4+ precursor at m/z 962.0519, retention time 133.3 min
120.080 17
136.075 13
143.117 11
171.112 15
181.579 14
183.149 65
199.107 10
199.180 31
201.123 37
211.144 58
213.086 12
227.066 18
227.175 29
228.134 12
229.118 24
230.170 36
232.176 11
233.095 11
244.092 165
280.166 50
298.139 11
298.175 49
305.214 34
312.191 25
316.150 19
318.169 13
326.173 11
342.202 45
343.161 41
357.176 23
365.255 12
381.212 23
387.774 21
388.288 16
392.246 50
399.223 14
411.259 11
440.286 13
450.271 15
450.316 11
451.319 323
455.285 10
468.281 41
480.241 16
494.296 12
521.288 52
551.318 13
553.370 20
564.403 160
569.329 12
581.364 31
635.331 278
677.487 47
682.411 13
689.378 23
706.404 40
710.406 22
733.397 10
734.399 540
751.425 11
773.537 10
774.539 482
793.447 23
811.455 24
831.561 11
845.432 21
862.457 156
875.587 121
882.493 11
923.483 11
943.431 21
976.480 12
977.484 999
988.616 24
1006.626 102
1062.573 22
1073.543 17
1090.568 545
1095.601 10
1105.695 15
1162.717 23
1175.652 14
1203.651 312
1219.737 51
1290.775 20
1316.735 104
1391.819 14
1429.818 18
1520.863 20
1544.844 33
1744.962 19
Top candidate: (tmtpro)-SENVQDLLLLDVTPLSLGIETAGGVMTPLIK(tmtpro)
Reliability: confident
Runners-up: none in contention
Mods: a TMTpro tag on the N-terminus and a TMTpro tag on K31 | Molecular formula: C160[13C]14H296N36[15N]4O53S | Precursor mass error: +0.4 ppm | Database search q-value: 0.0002 | Precursor neutral mass: 3844.178 Da | Residues whose order the peaks leave open: V12-T13, P14-I19
Fragment ions: y1 at 451.319, y2 at 564.403, y3 at 677.487, y4 at 774.539, y4^2 at 387.774, y5 at 875.587, y6 at 1006.626, y7 at 1105.695, y8 at 1162.717, y9 at 1219.737, y10 at 1290.775, y11 at 1391.819, y12 at 1520.863, b1 at 392.246, b2 at 521.288, b3 at 635.331, b4 at 734.399, b5 at 862.457, b6 at 977.484, b7 at 1090.568, b8 at 1203.651, b9 at 1316.735, b10 at 1429.818, b11 at 1544.844, b13 at 1744.962, y6-18 at 988.616, b5-17 at 845.432, b7-17 at 1073.543, a4 at 706.404, a7 at 1062.573, a8 at 1175.652, internal-LG-28 at 143.117, internal-LG at 171.112, internal-PL-28 at 183.149, internal-TP at 199.107, internal-LL-28 at 199.180, internal-VT at 201.123, internal-PL at 211.144, internal-LL at 227.175, internal-VQ at 228.134, internal-DL at 229.118, internal-MT at 233.095, internal-EN at 244.092, internal-VTP-18 at 280.166, internal-DVT-18 at 298.139, internal-VTP at 298.175, internal-TPL at 312.191, internal-DVT at 316.150, internal-DLL at 342.202, internal-ENV at 343.161, internal-QDL at 357.176, internal-TPLS at 399.223, internal-VTPL at 411.259, internal-DLLL at 455.285, internal-PLSLG at 468.281, internal-PLSLGI at 581.364, whole tag at 305.214

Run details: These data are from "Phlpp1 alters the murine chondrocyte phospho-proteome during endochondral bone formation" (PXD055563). This one is from Mus musculus. The sample: material: chondrocytes; extract: total protein (unenriched); fraction: 01. Digestion was done with trypsin. For these measurements the instrument was Orbitrap Fusion Lumos.